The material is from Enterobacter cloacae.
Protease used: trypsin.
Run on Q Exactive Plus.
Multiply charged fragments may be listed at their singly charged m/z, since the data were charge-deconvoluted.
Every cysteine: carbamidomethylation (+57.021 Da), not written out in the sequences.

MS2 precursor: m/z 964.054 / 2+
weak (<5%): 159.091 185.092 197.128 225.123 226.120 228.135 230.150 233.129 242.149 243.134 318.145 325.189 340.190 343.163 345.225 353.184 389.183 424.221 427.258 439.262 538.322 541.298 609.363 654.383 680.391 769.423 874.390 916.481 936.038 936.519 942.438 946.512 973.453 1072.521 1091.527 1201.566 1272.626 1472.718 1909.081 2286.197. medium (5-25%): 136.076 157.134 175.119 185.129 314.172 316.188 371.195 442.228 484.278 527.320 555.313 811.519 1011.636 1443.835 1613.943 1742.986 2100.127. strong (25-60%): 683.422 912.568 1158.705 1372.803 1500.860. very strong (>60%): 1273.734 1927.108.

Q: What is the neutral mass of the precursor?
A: Evaluating 2 × (m/z − 1.00728) gives 1926.093 Da.

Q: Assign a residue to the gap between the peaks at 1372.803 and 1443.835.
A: Gap of 71.032 observed, consistent with residue mass 71.037 for alanine (A).

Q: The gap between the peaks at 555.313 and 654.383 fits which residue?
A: The distance between the peaks is 99.070, which fits the residue mass of valine (V), 99.068.

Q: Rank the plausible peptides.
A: ALELGAVDFVTKPQLGIR
Estimated confidence: high

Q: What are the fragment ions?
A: 157.134 a2, 175.119 y1, 185.129 b2, 225.123 int(LE-H2O), 226.120 int(PQ), 228.135 int(GAV), 230.150 int(TK), 242.149 int(QL), 243.134 int(LE), 314.172 b3, 343.163 int(GAVD), 345.225 y3, 371.195 int(ELGA), 427.258 b4, 484.278 b5, 527.320 a6, 555.313 b6, 654.383 b7, 683.422 y6, 811.519 y7, 912.568 y8, 916.481 b9, 1011.636 y9, 1158.705 y10, 1273.734 y11, 1372.803 y12, 1443.835 y13, 1500.860 y14, 1613.943 y15, 1742.986 y16, 1927.108 p

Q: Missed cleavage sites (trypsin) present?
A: No missed cleavages.

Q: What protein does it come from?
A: Protein-glutamate methylesterase/protein-glutamine glutaminase (cheB, Q9FAD8), residues 96 to 113 (not unique: other genes encoding it, 1).

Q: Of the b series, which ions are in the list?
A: b2, b3, b4, b5, b6, b7 and b9.

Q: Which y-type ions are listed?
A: y1, y3, y6, y7, y8, y9, y10, y11, y12, y13, y14, y15 and y16.